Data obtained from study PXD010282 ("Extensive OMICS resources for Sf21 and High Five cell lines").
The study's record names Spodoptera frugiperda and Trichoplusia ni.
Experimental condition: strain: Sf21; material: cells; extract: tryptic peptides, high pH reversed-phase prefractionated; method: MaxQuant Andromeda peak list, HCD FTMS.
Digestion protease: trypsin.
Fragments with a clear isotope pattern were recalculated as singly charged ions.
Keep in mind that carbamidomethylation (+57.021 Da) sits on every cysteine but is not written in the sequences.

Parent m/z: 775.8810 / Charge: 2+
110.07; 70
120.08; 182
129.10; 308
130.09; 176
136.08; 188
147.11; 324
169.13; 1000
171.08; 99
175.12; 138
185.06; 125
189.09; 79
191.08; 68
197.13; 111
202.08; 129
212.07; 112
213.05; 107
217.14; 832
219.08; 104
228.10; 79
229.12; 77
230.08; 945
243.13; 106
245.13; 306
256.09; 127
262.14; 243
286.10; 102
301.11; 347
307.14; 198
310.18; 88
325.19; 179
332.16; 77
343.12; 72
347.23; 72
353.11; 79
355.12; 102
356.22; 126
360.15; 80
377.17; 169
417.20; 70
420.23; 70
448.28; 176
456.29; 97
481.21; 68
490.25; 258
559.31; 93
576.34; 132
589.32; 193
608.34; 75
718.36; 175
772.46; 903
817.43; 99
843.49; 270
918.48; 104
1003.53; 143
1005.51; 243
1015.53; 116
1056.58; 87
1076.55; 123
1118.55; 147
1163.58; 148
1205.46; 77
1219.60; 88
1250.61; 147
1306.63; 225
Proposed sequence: LMSTDCAPVQTSLK (prob. 99%)
Chemical formula: C64H111N17O23S2
Theoretical neutral mass: 1549.7480 Da
Precursor mass error: -0.4 ppm
Matched intensity: 37%
Bond coverage: 10 of 13
Observed mass: 1549.747 Da
Order not shown by the fragments: L1-M2, P8-V9, S12-L13
Assignments:
147.11: y1
347.23: y3
448.28: y4
576.34: y5
772.46: y7
843.49: y8
1003.53: y9
1118.55: y10
1219.60: y11
1306.63: y12
245.13: b2
332.16: b3
129.10: y1-H2O
130.09: y1-NH3
559.31: y5-NH3
217.14: a2
325.19: PVQ internal